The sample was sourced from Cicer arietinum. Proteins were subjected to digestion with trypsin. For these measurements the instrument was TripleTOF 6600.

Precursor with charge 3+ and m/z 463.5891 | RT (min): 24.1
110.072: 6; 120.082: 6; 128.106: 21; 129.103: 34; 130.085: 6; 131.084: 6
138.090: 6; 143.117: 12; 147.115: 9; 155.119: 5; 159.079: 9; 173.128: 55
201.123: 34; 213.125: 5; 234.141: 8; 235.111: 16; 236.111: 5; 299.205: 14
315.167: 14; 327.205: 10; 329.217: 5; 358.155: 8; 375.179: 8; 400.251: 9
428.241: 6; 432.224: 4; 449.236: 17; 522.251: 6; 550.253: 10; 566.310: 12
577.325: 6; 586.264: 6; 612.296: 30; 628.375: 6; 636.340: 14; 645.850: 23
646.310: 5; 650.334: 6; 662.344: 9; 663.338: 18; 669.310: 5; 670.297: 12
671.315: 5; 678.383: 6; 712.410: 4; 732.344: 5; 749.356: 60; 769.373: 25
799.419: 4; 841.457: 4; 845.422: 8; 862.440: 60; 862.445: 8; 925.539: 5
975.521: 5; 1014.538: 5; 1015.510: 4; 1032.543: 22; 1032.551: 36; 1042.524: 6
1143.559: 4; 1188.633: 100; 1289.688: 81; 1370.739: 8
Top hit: VTGVGILHYTNSK
Estimated confidence: very strong, 99%
Modified residues: none; Elemental formula: C62H101N17O19; Backbone bonds with an ion: 11 of 12; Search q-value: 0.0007; Species: Cicer arietinum; Precursor neutral mass: 1387.745 Da
Interpreted peaks:
  110.072 immonium H
  129.103 y1-H2O
  130.085 y1-NH3
  147.115 y1
  173.128 a2
  201.123 b2
  234.141 y2
  315.167 internal TGVG
  375.179 y6++
  449.236 y4
  566.310 y10++
  612.296 y5
  636.340 y12-H2O++
  732.344 y6-NH3
  749.356 y6
  845.422 y7-NH3
  862.440 y7
  975.521 y8
  1014.538 y9-H2O
  1015.510 y9-NH3
  1032.551 y9
  1188.633 y11
  1289.688 y12